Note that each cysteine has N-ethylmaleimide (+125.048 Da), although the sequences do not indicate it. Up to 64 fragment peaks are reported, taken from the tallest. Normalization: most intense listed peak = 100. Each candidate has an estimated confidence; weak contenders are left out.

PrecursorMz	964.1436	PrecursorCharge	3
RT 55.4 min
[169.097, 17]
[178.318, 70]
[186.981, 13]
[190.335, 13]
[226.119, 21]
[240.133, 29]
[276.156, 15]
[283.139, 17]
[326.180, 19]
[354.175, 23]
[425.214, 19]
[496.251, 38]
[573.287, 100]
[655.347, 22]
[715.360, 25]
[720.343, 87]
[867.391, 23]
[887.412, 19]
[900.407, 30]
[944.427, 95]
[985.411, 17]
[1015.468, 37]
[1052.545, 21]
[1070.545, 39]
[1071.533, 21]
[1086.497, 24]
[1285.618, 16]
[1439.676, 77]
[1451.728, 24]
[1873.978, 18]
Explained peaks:
* 169.097 = internal AP
* 226.119 = internal GAP
* 240.133 = internal APA
* 276.156 = y2+
* 283.139 = internal PGAG
* 354.175 = internal PGAGA
* 425.214 = internal PGAGAA
* 573.287 = y5+
* 715.360 = y7+
* 720.343 = y17++
* 887.412 = y9+
* 944.427 = y10+
* 1015.468 = y11+
* 1052.545 = b12-H2O+
* 1070.545 = b12+
* 1086.497 = y12+
* 1285.618 = y15+
* 1439.676 = y17+
* 1451.728 = b17+
Proposed sequence: ELLTNVGSGAGAPAAAAPGAGAAAGGDAAPAEEK
Reliability: 90%
Elemental formula: C121H196N36O46; Calculated mass: 2889.4104 Da; Cleavages seen: 10 of 33; Neutral mass: 2889.409 Da

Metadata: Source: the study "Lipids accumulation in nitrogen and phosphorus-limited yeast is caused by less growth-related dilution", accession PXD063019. The study's record names Yarrowia lipolytica and Rhodotorula toruloides. Sample details: strain: IFO0880; material: cells; method: label-free data-dependent acquisition, Orbitrap Fusion Lumos. Cleavage enzyme: trypsin. Fragmentation technique: HCD.